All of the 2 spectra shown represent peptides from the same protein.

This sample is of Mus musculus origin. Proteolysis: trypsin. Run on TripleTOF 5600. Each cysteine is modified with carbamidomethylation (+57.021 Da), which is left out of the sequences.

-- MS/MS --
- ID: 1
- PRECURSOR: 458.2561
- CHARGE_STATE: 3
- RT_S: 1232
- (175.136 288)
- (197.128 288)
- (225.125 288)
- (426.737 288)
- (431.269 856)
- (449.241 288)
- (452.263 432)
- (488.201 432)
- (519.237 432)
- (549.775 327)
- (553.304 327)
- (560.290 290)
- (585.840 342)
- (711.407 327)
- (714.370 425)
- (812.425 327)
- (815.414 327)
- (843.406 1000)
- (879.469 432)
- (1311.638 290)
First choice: DSERLLEVQKR
Confidence: firm, 99%
Annotation: 431.269 (y3); 585.840 (y9++); 488.201 (b4); 714.370 (b6); 843.406 (b7); 815.414 (a7)

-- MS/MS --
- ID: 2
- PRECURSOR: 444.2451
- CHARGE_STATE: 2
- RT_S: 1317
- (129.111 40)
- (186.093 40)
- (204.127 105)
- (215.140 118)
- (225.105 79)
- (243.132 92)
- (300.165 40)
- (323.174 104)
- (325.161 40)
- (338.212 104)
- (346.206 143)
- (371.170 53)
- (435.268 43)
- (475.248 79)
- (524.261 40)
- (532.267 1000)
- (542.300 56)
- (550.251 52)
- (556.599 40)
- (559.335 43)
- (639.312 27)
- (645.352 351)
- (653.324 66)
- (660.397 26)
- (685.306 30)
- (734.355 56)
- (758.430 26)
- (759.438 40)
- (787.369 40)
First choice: ELIGEAAGK
Confidence: firm, 99%
Annotation: 346.206 (y4); 475.248 (y5); 532.267 (y6); 645.352 (y7); 758.430 (y8); 243.132 (b2); 215.140 (a2)

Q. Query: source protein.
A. Argininosuccinate lyase (Asl, Q91YI0).

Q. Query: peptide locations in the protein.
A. ELIGEAAGK (98-106), DSERLLEVQKR (183-193).

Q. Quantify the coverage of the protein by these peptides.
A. covered=20; length=464 residues; coverage=4%